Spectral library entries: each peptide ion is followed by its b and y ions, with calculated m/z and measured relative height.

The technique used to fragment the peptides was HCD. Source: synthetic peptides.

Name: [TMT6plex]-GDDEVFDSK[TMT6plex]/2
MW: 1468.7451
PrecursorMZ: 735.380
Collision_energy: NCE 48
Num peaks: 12
287.192 13 b(1)
376.276 12 y(1)
402.219 41 b(2)
463.308 33 y(2)
517.246 100 b(3)
578.335 4 y(3)
646.288 43 b(4)
725.403 3 y(4)
745.357 7 b(5)
824.472 1 y(5)
892.425 2 b(6)
1007.452 4 b(7)

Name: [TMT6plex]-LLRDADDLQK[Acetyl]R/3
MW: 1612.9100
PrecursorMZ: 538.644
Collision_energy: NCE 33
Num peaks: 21
175.119 21 y(1)
293.687 2 y(4)^2
306.723 6 b(3)^2
343.254 7 b(1)
345.224 7 y(2)
364.237 27 b(4)^2
399.755 3 b(5)^2
456.338 5 b(2)
457.269 91 b(6)^2
473.283 16 y(3)
514.782 100 b(7)^2
571.324 9 b(8)^2
586.367 53 y(4)
635.354 27 b(9)^2
636.339 8 y(10)^2
701.394 42 y(5)
720.406 12 b(10)^2
816.421 7 y(6)
887.458 7 y(7)
1002.485 4 y(8)
1028.557 2 b(7)

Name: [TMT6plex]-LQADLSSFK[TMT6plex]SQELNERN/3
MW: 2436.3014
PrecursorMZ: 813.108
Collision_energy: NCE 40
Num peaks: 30
133.061 10 y(1)
289.162 33 y(2)
343.254 96 b(1)
418.204 12 y(3)
471.313 65 b(2)
532.247 8 y(4)
542.350 16 b(3)
645.331 18 y(5)
657.377 100 b(4)
673.865 4 y(9)^2
724.929 14 b(9)^2
747.399 2 y(10)^2
768.445 6 b(10)^2
770.461 17 b(5)
774.374 7 y(6)
790.915 3 y(11)^2
832.475 9 b(11)^2
857.493 11 b(6)
890.973 9 y(13)^2
896.996 15 b(12)^2
902.433 4 y(7)
944.525 9 b(7)
948.487 2 y(14)^2
953.538 2 b(13)^2
984.005 1 y(15)^2
989.465 12 y(8)
1010.559 3 b(14)^2
1048.035 4 y(16)^2
1075.081 5 b(15)^2
1091.593 5 b(8)

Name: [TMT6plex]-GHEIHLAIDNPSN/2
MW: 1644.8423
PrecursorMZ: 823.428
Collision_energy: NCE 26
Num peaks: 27
133.061 1 y(1)
220.093 5 y(2)
287.192 2 b(1)
317.146 87 y(3)
424.251 4 b(2)
431.188 28 y(4)
458.764 23 b(6)^2
494.282 46 b(7)^2
546.215 7 y(5)
550.824 28 b(8)^2
553.293 15 b(3)
608.338 48 b(9)^2
659.299 8 y(6)
665.359 100 b(10)^2
666.377 49 b(4)
713.886 22 b(11)^2
730.337 10 y(7)
757.402 25 b(12)^2
803.436 26 b(5)
843.421 5 y(8)
916.520 25 b(6)
980.480 6 y(9)
987.557 19 b(7)
1093.564 1 y(10)
1100.641 14 b(8)
1215.668 16 b(9)
1329.711 14 b(10)

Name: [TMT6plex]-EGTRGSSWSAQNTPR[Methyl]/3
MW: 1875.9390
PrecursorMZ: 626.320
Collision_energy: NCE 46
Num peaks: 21
189.135 100 y(1)
286.187 62 y(2)
337.195 15 b(4)^2
359.213 45 b(1)
387.235 12 y(3)
409.222 11 b(6)^2
416.234 25 b(2)
452.738 24 b(7)^2
501.278 25 y(4)
517.282 28 b(3)
545.778 12 b(8)^2
574.278 18 y(10)^2
589.294 48 b(9)^2
624.812 35 b(10)^2
629.337 27 y(5)
688.841 47 b(11)^2
700.374 39 y(6)
745.863 22 b(12)^2
759.874 14 y(14)^2
787.406 63 y(7)
1204.571 16 y(11)

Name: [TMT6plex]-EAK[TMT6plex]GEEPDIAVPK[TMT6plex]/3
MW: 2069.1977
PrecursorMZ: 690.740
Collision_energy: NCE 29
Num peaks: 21
237.168 2 y(2)^2
359.213 2 b(1)
376.276 4 y(1)
394.258 5 b(3)^2
422.768 1 b(4)^2
473.328 80 y(2)
484.803 2 y(7)^2
487.290 17 b(5)^2
551.811 54 b(6)^2
572.397 13 y(3)
600.337 5 b(7)^2
643.434 16 y(4)
657.851 100 b(8)^2
714.393 35 b(9)^2
749.911 66 b(10)^2
756.518 21 y(5)
799.445 86 b(11)^2
856.503 5 y(12)^2
968.598 16 y(7)
1102.615 7 b(6)
1597.884 2 b(11)

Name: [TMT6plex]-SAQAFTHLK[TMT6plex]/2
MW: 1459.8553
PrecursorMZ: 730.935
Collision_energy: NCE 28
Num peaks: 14
317.202 26 b(1)
376.276 100 y(1)
388.239 25 b(2)
489.360 51 y(2)
516.298 33 b(3)
587.335 30 b(4)
626.419 28 y(3)
727.466 36 y(4)
734.403 61 b(5)
835.451 39 b(6)
874.535 31 y(5)
945.572 20 y(6)
972.510 37 b(7)
1085.594 31 b(8)

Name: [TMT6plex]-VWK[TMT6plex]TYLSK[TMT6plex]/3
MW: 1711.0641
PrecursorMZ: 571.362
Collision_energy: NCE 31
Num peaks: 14
329.239 45 b(1)
376.276 13 y(1)
436.792 32 b(3)^2
463.308 37 y(2)
487.315 37 b(4)^2
515.318 8 b(2)
568.847 61 b(5)^2
576.392 34 y(3)
599.384 24 y(6)^2
625.389 37 b(6)^2
668.905 13 b(7)^2
692.424 100 y(7)^2
739.455 18 y(4)
840.503 21 y(5)

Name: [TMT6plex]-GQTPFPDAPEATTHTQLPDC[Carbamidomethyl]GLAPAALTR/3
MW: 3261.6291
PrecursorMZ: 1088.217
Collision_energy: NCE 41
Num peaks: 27
175.119 32 y(1)
276.167 9 y(2)
287.192 25 b(1)
389.251 6 y(3)
415.250 71 b(2)
460.288 8 y(4)
516.298 100 b(3)
531.325 4 y(5)
613.351 5 b(4)
628.378 35 y(6)
699.415 16 y(7)
760.419 87 b(5)
812.499 3 y(8)
857.472 2 b(6)
869.520 9 y(9)
890.939 4 b(15)^2
972.499 77 b(7)
1029.551 60 y(10)
1043.536 41 b(8)
1144.578 8 y(11)
1241.631 55 y(12)
1269.631 6 b(10)
1340.668 4 b(11)
1354.715 10 y(13)
1441.716 2 b(12)
1482.773 5 y(14)
1583.821 9 y(15)

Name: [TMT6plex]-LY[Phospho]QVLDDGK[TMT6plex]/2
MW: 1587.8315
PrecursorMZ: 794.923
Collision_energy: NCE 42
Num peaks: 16
343.254 54 b(1)
376.276 32 y(1)
433.297 100 y(2)
548.324 38 y(3)
586.284 29 b(2)
663.351 20 y(4)
714.343 41 b(3)
776.435 20 y(5)
813.411 25 b(4)
875.504 11 y(6)
926.495 10 b(5)
1003.562 3 y(7)
1041.522 15 b(6)
1156.549 11 b(7)
1213.570 2 b(8)
1246.592 3 y(8)

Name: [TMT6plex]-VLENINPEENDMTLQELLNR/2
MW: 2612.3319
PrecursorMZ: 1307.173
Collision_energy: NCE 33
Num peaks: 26
175.119 21 y(1)
289.162 11 y(2)
329.239 77 b(1)
402.246 12 y(3)
442.323 48 b(2)
515.330 22 y(4)
571.365 63 b(3)
644.373 12 y(5)
685.408 82 b(4)
772.431 11 y(6)
798.492 72 b(5)
851.409 3 y(14)^2
885.515 14 y(7)
912.535 100 b(6)
986.563 9 y(8)
1009.588 3 b(7)
1117.603 34 y(9)
1138.631 10 b(8)
1232.630 6 y(10)
1267.673 8 b(9)
1346.673 10 y(11)
1475.716 6 y(12)
1496.743 8 b(11)
1604.758 3 y(13)
1701.811 14 y(14)
1815.854 6 y(15)

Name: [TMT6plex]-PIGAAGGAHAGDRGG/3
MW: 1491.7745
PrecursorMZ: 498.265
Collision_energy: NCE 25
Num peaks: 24
289.162 7 y(3)
335.157 94 y(7)^2
370.675 12 y(8)^2
399.186 13 y(9)^2
404.189 3 y(4)
427.697 20 y(10)^2
440.307 3 b(2)
461.210 59 y(5)
463.215 7 y(11)^2
481.274 100 b(9)^2
497.328 7 b(3)
516.793 49 b(10)^2
527.245 4 y(13)^2
532.247 85 y(6)
545.304 5 b(11)^2
568.366 17 b(4)
602.817 11 b(12)^2
639.403 9 b(5)
669.306 34 y(7)
696.424 7 b(6)
753.446 21 b(7)
797.365 4 y(9)
824.483 49 b(8)
854.386 7 y(10)